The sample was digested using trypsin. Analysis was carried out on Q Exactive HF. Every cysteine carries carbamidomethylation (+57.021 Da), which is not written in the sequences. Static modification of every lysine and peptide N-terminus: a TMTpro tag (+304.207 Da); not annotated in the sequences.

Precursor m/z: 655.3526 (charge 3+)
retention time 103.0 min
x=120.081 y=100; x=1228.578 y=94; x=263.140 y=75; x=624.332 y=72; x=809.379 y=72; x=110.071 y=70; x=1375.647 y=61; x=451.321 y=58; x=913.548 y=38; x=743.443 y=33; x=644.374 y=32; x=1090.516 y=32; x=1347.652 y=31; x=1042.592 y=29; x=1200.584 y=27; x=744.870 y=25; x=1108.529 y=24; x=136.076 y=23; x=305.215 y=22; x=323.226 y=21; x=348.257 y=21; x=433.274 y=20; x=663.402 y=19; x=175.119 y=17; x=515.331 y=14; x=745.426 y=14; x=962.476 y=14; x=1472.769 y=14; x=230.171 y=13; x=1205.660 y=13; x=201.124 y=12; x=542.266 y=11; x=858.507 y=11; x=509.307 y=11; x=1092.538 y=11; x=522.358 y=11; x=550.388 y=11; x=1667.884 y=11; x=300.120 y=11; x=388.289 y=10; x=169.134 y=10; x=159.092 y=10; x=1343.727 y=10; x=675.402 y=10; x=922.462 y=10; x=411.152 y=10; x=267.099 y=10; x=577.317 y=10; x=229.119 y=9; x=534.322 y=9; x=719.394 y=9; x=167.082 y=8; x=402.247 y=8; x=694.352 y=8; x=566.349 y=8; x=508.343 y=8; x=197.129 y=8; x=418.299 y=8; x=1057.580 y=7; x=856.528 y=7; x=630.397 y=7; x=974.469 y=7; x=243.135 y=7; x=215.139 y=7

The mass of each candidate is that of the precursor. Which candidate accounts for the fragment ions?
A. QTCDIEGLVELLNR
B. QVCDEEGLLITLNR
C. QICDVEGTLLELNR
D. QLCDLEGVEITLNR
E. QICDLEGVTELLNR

A.

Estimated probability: 0.99
Fragment ions: y1 (175.119), y3 (402.247), y4 (515.331), y5 (644.374), y6 (743.443), y7 (856.528), y8 (913.548), y9 (1042.592), b1 (433.274), b2 (534.322), b3 (694.352), b4 (809.379), b5 (922.462), b7 (1108.529), b7-H2O (1090.516), tag ion (305.215)